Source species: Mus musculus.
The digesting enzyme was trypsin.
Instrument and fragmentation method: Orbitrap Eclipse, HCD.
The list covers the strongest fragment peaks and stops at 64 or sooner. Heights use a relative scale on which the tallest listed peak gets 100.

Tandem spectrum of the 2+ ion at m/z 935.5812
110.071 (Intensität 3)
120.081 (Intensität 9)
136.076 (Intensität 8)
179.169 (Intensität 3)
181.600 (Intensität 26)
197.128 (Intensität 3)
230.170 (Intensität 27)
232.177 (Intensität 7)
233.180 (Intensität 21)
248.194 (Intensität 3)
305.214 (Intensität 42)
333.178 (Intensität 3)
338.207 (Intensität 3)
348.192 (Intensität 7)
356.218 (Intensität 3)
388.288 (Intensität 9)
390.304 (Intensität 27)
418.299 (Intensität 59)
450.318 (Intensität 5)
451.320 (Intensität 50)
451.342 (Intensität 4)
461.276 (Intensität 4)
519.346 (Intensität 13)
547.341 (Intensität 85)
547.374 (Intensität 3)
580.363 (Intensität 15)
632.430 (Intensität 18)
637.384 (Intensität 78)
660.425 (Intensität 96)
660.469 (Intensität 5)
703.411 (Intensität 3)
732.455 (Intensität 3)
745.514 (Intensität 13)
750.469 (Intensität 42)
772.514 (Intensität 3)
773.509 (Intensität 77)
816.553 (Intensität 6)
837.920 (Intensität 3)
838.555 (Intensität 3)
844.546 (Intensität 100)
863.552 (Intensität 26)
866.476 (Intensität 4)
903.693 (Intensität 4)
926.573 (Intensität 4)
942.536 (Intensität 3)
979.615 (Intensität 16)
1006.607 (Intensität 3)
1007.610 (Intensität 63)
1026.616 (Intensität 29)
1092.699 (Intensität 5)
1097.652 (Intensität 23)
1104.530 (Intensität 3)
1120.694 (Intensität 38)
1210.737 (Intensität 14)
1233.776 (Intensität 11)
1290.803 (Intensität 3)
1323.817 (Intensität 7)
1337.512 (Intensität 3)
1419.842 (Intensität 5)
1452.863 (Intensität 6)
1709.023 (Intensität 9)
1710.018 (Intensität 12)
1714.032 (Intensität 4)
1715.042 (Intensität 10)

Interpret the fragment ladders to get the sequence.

With a charge of 2+, the precursor at m/z 935.5812 amounts to 1869.148 Da as a neutral molecule.

Stepping through the y ions from the C-terminus, beginning from water plus a proton (19.018):
y1 451.320: +432.302 = K(+304.21)
y2 580.363: +129.043 = E
y3 637.384: +57.021 = G
y4 750.469: +113.085 = L/I
y5 863.552: +113.083 = L/I
y6 1026.616: +163.064 = Y
y7 1097.652: +71.036 = A
y8 1210.737: +113.085 = L/I
y9 1323.817: +113.080 = L/I
y10 1452.863: +129.046 = E
Delta mass, final y ion to intact peptide (MH+): 417.29 = L/I with the terminal +304.21

Series: b; read from: N-terminus; start: a proton (1.007):
b1 418.299: +417.292 = L/I with the terminal +304.21
b2 547.341: +129.042 = E
b3 660.425: +113.084 = L/I
b4 773.509: +113.084 = L/I
b5 844.546: +71.037 = A
b6 1007.610: +163.064 = Y
b7 1120.694: +113.084 = L/I
b8 1233.776: +113.082 = L/I
b9 1290.803: +57.027 = G
b10 1419.842: +129.039 = E
Subtracting water and the last b ion from MH+: 432.30 = K(+304.21)

Matched to [TMTpro]-LELLAYLLGEK[TMTpro], 1869.147 Da calc. The masses do not tell L from I, so that choice is not read from the ladders.

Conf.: 99%
Fragment annotation: 844.546 (b5), 660.425 (b3), 547.341 (b2), 637.384 (y3), 773.509 (b4), 1007.610 (b6), 418.299 (b1), 451.320 (y1), 750.469 (y4), 305.214 (whole tag), 1120.694 (b7), 1026.616 (y6), 390.304 (a1), 863.552 (y5), 1097.652 (y7), 632.430 (a3), 979.615 (a6), 580.363 (y2), 1210.737 (y8), 745.514 (a4), 519.346 (a2), 1233.776 (b8), 136.076 (Y immonium), 348.192 (internal LAY), 1323.817 (y9), 816.553 (a5), 1452.863 (y10), 1092.699 (a7), 1419.842 (b10), 926.573 (parent-H2O^2+), 461.276 (internal LLAY), 356.218 (internal ELL), 338.207 (internal ELL-H2O), 1290.803 (b9), 732.455 (y4-H2O)